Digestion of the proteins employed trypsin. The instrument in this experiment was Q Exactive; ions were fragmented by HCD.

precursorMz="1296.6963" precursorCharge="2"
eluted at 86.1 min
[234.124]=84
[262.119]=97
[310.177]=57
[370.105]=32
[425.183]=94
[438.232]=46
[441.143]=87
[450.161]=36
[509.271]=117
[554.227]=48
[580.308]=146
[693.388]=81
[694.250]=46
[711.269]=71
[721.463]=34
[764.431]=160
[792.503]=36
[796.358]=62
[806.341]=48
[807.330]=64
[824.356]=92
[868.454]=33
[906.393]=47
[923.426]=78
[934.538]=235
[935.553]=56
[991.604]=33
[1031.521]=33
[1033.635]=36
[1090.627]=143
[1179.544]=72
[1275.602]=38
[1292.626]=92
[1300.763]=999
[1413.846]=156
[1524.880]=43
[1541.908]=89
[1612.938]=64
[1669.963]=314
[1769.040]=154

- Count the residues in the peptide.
  26 amino acid residues.

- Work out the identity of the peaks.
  [(234.124, "a2"), (262.119, "b2"), (310.177, "y2"), (425.183, "b3"), (438.232, "y3"), (509.271, "y4"), (580.308, "y5"), (693.388, "y6"), (694.250, "b7-17"), (711.269, "b7"), (764.431, "y7"), (796.358, "a8"), (806.341, "b8-18"), (807.330, "b8-17"), (824.356, "b8"), (906.393, "b9-17"), (923.426, "b9"), (934.538, "y9"), (1090.627, "y11"), (1179.544, "b12"), (1275.602, "b13-17"), (1292.626, "b13"), (1300.763, "y13"), (1413.846, "y14"), (1524.880, "y15-17"), (1541.908, "y15"), (1612.938, "y16"), (1669.963, "y17"), (1769.040, "y18")]

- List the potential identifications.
  NFYGGN(+0.98)GIVGAQIPLGVGIALAAQYK
Reliability: 0.90

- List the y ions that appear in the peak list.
  y2, y3, y4, y5, y6, y7, y9, y11, y13, y14, y15, y16, y17 and y18.

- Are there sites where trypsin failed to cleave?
  Zero missed sites.

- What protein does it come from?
  Pyruvate dehydrogenase E1 component subunit alpha (PSYICH_LOCUS2013, A0A9P0CGI7), residues 158 to 183.